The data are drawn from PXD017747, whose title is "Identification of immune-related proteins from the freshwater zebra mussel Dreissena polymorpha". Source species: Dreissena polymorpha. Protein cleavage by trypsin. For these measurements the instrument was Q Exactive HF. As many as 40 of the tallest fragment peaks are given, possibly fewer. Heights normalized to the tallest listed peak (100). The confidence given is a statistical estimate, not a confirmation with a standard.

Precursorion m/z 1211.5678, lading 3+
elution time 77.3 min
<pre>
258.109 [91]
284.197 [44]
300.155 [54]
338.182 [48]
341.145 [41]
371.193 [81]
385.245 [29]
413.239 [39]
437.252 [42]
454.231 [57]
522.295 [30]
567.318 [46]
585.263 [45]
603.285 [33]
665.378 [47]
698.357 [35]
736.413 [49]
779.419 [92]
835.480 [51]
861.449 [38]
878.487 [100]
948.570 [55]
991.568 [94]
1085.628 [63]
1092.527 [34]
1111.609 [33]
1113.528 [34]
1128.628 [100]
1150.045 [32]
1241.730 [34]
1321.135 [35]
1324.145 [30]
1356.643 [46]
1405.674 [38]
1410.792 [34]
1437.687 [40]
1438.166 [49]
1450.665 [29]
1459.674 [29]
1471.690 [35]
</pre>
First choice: ILGEATMYADNIDTEYEADM(+15.99)ELHLVNGK(+43.01)VYR (40%); alternatively something unlisted (60%)
Measured neutral mass: 3631.682 Da
What each peak is: 258.109 internal GEA, 284.197 b3, 300.155 internal LGE, 338.182 y2, 371.193 internal LGEA, 385.245 a4, 413.239 b4, 437.252 y3, 567.318 b6-H2O, 665.378 y5, 698.357 b7-H2O, 779.419 y6, 861.449 y7-NH3, 878.487 y7, 991.568 y8, 1111.609 y9-NH3, 1113.528 y18^2+, 1128.628 y9, 1450.665 y24-NH3^2+